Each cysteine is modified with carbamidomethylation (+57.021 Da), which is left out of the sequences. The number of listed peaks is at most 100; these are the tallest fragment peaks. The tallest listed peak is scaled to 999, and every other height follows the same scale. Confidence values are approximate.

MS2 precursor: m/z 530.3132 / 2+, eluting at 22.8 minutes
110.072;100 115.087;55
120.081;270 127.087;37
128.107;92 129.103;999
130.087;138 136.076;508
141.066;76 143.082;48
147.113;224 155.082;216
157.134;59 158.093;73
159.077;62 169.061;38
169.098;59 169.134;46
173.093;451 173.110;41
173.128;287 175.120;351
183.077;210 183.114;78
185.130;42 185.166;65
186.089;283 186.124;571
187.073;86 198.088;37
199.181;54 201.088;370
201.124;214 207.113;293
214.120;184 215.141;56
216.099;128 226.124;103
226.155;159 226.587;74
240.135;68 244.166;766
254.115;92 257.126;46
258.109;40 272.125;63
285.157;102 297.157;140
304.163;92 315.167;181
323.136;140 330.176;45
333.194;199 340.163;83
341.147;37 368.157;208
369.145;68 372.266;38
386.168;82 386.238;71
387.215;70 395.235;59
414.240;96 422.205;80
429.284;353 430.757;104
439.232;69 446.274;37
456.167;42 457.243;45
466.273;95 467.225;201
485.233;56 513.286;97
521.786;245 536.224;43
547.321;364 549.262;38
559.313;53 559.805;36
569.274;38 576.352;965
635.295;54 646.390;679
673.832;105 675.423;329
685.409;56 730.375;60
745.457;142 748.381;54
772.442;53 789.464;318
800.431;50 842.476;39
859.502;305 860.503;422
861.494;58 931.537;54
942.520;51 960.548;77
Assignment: VTNVVTVTAR [99%]
Precursor mass error: +3.2 ppm; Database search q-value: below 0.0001; Stretches of unproven order: V7-A9
Peak identities:
- y1, 175.120
- y4, 446.274
- y5, 547.321
- y6, 646.390
- y7, 745.457
- y8, 859.502
- y9, 960.548
- b2, 201.124
- b3, 315.167
- b4, 414.240
- y1-NH3, 158.093
- y3-NH3, 330.176
- y8-NH3, 842.476
- b2-H2O, 183.114
- b3-H2O, 297.157
- a2, 173.128
- a4, 386.238

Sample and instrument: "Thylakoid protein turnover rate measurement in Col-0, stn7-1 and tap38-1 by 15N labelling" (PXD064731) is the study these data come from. Taxon: Arabidopsis thaliana. The sample: strain: Col-0; genotype: wild type; treatment: 15N metabolic labelling. The protease here was trypsin. The fragmentation method was HCD, and the measurements were made on Orbitrap Exploris 240.